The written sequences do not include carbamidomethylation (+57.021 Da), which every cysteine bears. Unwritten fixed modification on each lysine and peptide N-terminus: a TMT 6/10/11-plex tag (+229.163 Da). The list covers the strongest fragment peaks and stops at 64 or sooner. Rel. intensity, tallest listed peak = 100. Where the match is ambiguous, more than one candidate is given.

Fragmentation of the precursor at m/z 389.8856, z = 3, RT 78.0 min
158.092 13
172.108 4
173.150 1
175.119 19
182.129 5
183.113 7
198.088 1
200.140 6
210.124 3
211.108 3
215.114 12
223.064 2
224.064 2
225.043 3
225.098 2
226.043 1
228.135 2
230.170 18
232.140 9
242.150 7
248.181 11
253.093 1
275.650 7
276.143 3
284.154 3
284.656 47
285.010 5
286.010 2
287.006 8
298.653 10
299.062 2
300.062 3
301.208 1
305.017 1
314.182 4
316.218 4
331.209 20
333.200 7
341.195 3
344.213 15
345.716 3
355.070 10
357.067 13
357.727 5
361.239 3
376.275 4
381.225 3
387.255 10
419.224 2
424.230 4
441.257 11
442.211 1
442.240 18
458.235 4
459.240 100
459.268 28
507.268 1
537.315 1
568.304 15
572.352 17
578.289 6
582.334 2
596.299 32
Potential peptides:
* NDHIQVGR (high, 99%)
PTMs: only the fixed ones | Error: -0.8 ppm | Bonds covered: 7 of 7 | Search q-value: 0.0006 | Source protein: DnaJ homolog subfamily C member 10 (DNAJC10, Q8IXB1) | Residues: 393-400 | Taxon: Homo sapiens | Measured neutral mass: 1166.635 Da
Assigned peaks:
b2	459.240
b3	596.299
y4	459.268
y3	331.209
y1	175.119
y4-NH3	442.240
cleaved tag	230.170
y5	572.352
b1	344.213
a3	568.304
y1-NH3	158.092
y2-NH3	215.114
y4-H2O	441.257
b3++	298.653
y2	232.140
int IQ	242.150
int QV-CO	200.140
b3-H2O	578.289
y3-NH3	314.182
a1	316.218
b5++	419.224
int QV	228.135
int DH-CO	225.098
b2-NH3	442.211
int DH	253.093

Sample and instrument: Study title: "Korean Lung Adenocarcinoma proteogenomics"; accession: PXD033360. The sample is from Homo sapiens. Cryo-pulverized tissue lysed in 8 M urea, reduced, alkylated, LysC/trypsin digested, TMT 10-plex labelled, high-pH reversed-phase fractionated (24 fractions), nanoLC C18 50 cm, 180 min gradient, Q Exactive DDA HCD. Sample conditions: material: lung tissue; clinical group: never-smoker lung adenocarcinoma without EGFR or ALK alteration; extract: tryptic peptides, high-pH reversed-phase fraction, global proteome; fraction: 22. Peptides were produced with trypsin as the protease. Instrument = Q Exactive; fragmentation = HCD.